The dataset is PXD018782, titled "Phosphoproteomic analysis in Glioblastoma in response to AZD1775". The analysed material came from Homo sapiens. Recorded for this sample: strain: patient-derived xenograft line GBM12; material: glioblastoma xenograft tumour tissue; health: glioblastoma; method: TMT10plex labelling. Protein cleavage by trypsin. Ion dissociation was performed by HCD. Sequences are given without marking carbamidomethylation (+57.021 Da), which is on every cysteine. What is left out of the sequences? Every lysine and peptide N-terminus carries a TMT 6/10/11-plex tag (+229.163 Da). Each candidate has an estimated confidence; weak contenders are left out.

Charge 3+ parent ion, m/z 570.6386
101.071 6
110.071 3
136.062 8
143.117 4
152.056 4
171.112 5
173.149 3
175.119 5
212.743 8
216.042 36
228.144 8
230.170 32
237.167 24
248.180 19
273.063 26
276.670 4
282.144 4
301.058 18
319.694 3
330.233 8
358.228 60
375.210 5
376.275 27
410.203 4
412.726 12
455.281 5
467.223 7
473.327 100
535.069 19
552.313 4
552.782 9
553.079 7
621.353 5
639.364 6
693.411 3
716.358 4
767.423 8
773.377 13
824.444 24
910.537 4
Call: QPPSQGLGY[+79.9663]PK - 0.99
Elemental formula: C69[13C]8H123N16[15N]2O23P
Error: -0.9 ppm
Matched intensity: 77%
Backbone bonds with an ion: 9 of 10
Protein match: Protein PRRC2A (PRRC2A, P48634)
Residues: 628-638
Neutral mass: 1708.894 Da
Matched peaks:
y2 473.33
b1 358.23
imm Y(ph) 216.04
tag ion 230.17
y1 376.28
int. GY[+79.9663]-CO 273.06
y2 2+ 237.17
b6 824.44
int. GY[+79.9663] 301.06
y4 773.38
b5 767.42
a1 330.23
int. PPSQG 467.22
imm Q 101.07
b4 639.36
b2 455.28
b4-H2O 621.35
int. GL 171.11
int. GL-CO 143.12
int. PPS 282.14
y3 716.36
int. PPSQ 410.20